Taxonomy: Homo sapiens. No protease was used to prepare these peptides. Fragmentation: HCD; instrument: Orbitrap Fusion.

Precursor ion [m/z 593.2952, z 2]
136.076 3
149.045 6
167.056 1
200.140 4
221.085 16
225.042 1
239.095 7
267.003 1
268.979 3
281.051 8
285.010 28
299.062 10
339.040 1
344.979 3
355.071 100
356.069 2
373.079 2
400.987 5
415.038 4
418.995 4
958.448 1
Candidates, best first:
1) NIYKEIENY: low, 60%
2) none of these: low, 40%
Fragment assignments: Y immonium = 136.076 | a2+ = 200.140 | y7+ = 958.448